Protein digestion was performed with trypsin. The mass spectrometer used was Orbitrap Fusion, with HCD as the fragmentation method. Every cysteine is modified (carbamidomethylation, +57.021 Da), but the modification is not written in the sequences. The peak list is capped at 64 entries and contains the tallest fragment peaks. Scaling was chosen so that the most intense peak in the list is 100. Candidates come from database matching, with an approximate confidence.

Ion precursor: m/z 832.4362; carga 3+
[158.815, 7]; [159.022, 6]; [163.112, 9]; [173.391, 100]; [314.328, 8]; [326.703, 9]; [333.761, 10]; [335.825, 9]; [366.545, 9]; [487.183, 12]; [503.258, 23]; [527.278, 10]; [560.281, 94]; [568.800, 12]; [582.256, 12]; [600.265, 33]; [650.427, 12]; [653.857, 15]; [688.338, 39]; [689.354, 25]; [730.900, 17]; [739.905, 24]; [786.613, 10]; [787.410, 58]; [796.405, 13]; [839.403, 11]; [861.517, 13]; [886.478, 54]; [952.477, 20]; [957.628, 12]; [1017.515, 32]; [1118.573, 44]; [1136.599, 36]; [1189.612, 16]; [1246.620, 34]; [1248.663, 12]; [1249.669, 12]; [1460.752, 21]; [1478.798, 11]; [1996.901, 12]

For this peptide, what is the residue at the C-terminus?
It is arginine (R).

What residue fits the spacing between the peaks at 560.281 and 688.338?
The observed gap, 128.057, agrees with the residue mass of glutamine (Q), 128.059.

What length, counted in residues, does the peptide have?
27 residues.

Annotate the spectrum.
ion	m/z
y5+	503.258
y6+ +G	560.281
y7+ +Q	688.338
y8+ +V	787.410
y9+ +V	886.478
y10+ +M	1017.515
y11+ +T	1118.573
y12+ +A	1189.612
y13+ +G	1246.620
b6+	487.183
b7+ +L	600.265
b10+ +PAA	839.403
b11+ +L	952.477
b13+ +LA	1136.599
b14+ +L	1249.669
b17+ +GAT	1478.798
b7-H2O+	582.256
b17-H2O+	1460.752

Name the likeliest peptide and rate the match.
1) GDGAADLPAALLALGATMVVQGPSGSR (prob. 99%)

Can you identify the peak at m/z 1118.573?
The ion y11+ gives the peak at m/z 1118.573; it corresponds to the last 11 residues (TMVVQGPSGSR), charge 1+.

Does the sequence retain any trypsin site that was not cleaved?
The peptide contains none.

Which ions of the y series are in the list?
y5, y6, y7, y8, y9, y10, y11, y12 and y13.

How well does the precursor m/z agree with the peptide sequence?
The error is +0.7 ppm relative to the theoretical m/z of 832.4356.